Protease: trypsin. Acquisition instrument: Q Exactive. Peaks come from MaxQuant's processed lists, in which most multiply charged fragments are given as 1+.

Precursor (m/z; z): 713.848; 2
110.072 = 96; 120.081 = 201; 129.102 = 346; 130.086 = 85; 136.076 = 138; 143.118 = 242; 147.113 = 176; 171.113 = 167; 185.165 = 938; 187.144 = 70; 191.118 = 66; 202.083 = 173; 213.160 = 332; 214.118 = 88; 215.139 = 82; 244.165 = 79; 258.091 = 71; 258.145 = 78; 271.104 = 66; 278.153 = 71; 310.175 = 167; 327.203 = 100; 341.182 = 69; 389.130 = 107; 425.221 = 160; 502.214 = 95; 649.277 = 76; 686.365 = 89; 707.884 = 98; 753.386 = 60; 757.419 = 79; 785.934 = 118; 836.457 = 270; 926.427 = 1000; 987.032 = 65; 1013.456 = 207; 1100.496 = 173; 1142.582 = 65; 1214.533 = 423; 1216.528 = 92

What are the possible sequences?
{"LVNSSPC[+57.0215]MLFMK": 0.99}

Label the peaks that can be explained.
{"120.08": "imm F", "129.10": "y1-H2O", "130.09": "y1-NH3", "147.11": "y1", "185.17": "a2", "202.08": "internal NS", "213.16": "b2", "214.12": "internal VN", "258.09": "internal PC[+57.0215]", "278.15": "y2", "310.18": "b3-NH3", "327.20": "b3", "389.13": "internal PC[+57.0215]M", "425.22": "y3", "502.21": "internal PC[+57.0215]ML", "926.43": "y7", "1013.46": "y8", "1100.50": "y9", "1214.53": "y10"}

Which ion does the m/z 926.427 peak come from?
You are looking at y7 at m/z 926.427, which corresponds to the last 7 residues (PCMLFMK), charge 1+.